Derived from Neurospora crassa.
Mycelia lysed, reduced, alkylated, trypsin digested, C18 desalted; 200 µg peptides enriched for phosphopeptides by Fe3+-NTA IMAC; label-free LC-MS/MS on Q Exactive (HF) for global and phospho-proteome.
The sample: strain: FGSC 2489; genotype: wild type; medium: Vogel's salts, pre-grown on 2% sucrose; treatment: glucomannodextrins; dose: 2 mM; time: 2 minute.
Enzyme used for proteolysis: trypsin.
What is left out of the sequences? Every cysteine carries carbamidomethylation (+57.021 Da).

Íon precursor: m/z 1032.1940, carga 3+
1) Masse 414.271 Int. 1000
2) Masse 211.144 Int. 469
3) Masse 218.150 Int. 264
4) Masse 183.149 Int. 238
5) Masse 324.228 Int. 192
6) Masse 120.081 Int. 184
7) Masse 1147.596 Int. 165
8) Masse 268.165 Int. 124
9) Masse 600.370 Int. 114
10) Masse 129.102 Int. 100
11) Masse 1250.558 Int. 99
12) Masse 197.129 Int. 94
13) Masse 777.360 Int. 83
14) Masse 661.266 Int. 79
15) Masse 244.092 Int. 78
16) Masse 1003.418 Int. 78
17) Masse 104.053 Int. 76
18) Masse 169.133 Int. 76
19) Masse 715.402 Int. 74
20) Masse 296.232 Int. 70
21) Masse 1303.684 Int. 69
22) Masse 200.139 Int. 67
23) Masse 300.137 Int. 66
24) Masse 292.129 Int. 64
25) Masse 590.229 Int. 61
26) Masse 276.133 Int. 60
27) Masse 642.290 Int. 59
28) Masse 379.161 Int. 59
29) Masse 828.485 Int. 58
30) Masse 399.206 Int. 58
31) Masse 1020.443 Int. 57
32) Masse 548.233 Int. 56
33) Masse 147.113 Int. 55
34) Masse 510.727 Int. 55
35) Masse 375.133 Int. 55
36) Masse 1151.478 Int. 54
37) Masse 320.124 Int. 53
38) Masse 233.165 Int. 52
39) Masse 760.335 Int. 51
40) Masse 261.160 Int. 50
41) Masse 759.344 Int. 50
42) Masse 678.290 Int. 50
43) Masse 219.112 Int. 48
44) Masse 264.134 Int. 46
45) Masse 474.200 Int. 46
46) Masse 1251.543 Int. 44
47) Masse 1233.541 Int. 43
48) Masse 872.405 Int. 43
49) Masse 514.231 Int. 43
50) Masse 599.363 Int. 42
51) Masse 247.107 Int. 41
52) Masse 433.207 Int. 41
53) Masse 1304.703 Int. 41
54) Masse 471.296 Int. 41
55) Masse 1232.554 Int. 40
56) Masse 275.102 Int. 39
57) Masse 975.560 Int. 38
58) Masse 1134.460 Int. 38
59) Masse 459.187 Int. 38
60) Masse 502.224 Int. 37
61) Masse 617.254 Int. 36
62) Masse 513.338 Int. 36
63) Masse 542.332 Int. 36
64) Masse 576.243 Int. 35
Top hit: QYSPMAVNEMVPLIFAGVN(deam)GFLDSVPVAK
Posterior probability: 98%
Elemental formula: C142H220N32O41S2 | Theoretical neutral mass: 3093.5555 Da | Bond coverage: 17 of 28 | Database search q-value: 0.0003 | From protein: ATP synthase subunit alpha, mitochondrial (atp-1, P37211) | Organism: Neurospora crassa | Stretches of unproven order: Q1-Y2, P4-A6, N8-E9, P12-A16, G17-V18, N19-G20, P26-V27
Peak annotations: 104.05 M immonium, 120.08 F immonium, 129.10 y1-H2O, 147.11 y1, 169.13 internal-VP-CO, 183.15 internal-PL-CO, 197.13 internal-VP, 200.14 y2-H2O, 211.14 internal-PL, 218.15 y2, 219.11 internal-FA, 233.17 internal-IF-CO, 244.09 internal-NE, 261.16 internal-IF, 264.13 a2, 268.17 internal-PVA, 275.10 b2-NH3, 276.13 internal-FAG, 292.13 b2, 300.14 internal-PMA, 320.12 internal-N(deam)GF, 324.23 internal-PLI, 375.13 internal-NEM, 379.16 b3, 399.21 internal-PMAV, 414.27 y4, 433.21 internal-N(deam)GFL, 459.19 b4-NH3, 471.30 internal-PLIF, 474.20 internal-VNEM, 513.34 y5, 542.33 internal-PLIFA, 590.23 b5-NH3, 600.37 y6, 642.29 internal-PMAVNE, 661.27 b6-NH3, 678.29 b6, 715.40 y7, 759.34 b7-H2O, 760.34 b7-NH3, 777.36 b7, 828.49 y8, 975.56 y9, 1003.42 b9-NH3, 1020.44 b9, 1134.46 b10-NH3, 1147.60 y11, 1151.48 b10, 1232.55 b11-H2O, 1233.54 b11-NH3, 1250.56 b11, 1303.68 y13